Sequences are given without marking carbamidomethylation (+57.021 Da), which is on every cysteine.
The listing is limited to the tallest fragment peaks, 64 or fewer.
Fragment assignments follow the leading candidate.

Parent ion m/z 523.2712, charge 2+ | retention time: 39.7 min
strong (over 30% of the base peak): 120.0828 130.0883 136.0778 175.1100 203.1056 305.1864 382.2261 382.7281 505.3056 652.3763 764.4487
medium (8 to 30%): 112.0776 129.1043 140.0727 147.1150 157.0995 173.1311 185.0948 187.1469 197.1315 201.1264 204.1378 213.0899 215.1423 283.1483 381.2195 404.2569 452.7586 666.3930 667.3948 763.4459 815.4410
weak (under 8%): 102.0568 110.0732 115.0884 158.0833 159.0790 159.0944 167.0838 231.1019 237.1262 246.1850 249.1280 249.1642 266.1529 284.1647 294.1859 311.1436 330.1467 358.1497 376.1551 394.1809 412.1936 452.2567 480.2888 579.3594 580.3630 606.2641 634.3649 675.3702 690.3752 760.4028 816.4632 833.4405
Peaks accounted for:
147.12  y1 +K
204.14  y2 +G
305.19  y3 +T
404.26  y4 +V
505.31  y5 +T
652.38  y6 +F
815.44  y7 +Y
231.10  b2 +ET
129.10  y1-H2O
130.09  y1-NH3
634.36  y6-H2O
213.09  b2-H2O
376.16  b3-H2O
102.06  a1
203.11  a2
159.08  internal-TG
173.13  internal-TV-CO
201.13  internal-TV
249.13  internal-FT
283.15  internal-YF-CO
311.14  internal-YF
394.18  internal-TYF-H2O
412.19  internal-TYF
120.08  F immonium
136.08  Y immonium
Match: ETYFTVTGK (high)
Modified residues: none
Calculated monoisotopic mass: 1044.5128 Da
Precursor error: +14.4 ppm
Backbone bonds with an ion: 7 of 8
Neutral mass: 1044.528 Da
Order not shown by the fragments: E1-T2

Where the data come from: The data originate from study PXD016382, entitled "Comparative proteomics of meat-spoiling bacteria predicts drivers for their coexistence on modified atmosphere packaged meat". The protease used was trypsin. Setup: Q Exactive HF-X, HCD.